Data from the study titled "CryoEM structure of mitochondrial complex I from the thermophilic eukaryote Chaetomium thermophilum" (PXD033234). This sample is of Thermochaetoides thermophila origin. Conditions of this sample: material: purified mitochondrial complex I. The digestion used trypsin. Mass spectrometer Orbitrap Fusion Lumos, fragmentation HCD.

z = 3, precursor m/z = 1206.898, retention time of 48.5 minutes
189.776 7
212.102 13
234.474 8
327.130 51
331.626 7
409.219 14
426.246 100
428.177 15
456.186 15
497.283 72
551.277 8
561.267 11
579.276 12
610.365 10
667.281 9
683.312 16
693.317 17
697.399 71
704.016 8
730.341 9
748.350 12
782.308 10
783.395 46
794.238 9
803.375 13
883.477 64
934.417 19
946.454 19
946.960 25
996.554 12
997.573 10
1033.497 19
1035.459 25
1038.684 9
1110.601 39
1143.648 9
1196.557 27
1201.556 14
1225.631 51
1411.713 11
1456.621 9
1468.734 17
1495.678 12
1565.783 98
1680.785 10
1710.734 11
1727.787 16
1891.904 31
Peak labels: y4 426.25, y5 497.28, y6 610.37, y7 697.40, y8 883.48, y9 996.55, y10 1110.60, y11 1225.63, y12 1411.71, y13 1468.73, y14 1565.78, y14++ 783.40, y17 1891.90, y17++ 946.45, b5 579.28, b6 693.32, b9 1033.50, b10 1196.56, b13 1495.68, b13++ 748.35, b15 1727.79, y4-NH3 409.22, b5-H2O 561.27, b15-NH3 1710.73, internal NP 212.10, internal PND 327.13, internal TPND 428.18, internal DPGW 456.19, internal PNDPGW 667.28, internal PGWDNL 683.31, y17++ M+1 946.96
Top hit: VTTNYNPKDYPMAMTPNDPGWDNLWSIAPGPR, 99%
Elemental formula: C162H236N42O49S2; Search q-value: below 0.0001; From protein: Alpha-1,2-mannosyltransferase-like protein (CTHT_0037130, G0S7Q1); Residues: 93-124; Protein's organism: Chaetomium thermophilum; Neutral mass: 3617.672 Da; Residues whose order the peaks leave open: V1-Y5, P7-D9, P11-A13, M14-T15, P16-D18, P29-R32